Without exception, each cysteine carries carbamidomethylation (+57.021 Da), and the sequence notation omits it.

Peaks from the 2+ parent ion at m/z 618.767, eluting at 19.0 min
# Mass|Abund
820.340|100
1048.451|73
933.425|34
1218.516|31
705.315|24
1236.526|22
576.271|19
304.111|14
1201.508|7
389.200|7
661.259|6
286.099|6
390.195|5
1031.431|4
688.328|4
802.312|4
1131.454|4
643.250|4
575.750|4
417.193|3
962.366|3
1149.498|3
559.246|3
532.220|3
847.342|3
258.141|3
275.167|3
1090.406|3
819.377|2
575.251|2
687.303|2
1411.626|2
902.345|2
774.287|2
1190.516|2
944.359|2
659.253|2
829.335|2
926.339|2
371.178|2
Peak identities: 275.167 = y2, 390.195 = y3, 576.271 = y4, 705.315 = y5, 820.340 = y6, 933.425 = y7, 1048.451 = y8, 1149.498 = y9, 575.251 = y9^2, 304.111 = b3, 417.193 = b4, 532.220 = b5, 661.259 = b6, 847.342 = b7, 962.366 = b8, 258.141 = y2-NH3, 559.246 = y4-NH3, 687.303 = y5-H2O, 1031.431 = y8-NH3, 286.099 = b3-H2O, 643.250 = b6-H2O, 829.335 = b7-H2O, 944.359 = b8-H2O, 389.200 = a4, 1236.526 = prec
Leading candidate: STDIDEWDQK, probability 0.99
Modified residues: none
Explained intensity: 83%
Bonds covered: 8 of 9
Protein match: E3 ubiquitin ligase complex SCF subunit (PDIGIT_LOCUS6329, A0A9W4XQ39)
Protein positions: 84-93
Order not fixed by the main ion series: Q9-K10

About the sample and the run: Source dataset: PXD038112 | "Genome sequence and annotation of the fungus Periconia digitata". Derived from Periconia digitata. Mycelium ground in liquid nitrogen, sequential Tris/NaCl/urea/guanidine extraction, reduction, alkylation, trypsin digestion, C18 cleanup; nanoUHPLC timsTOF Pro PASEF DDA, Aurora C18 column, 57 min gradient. Recorded for this sample: strain: Y3 (CNCM I-4278); material: mycelium. Peptides were generated by digestion with trypsin. Instrument: timsTOF Pro.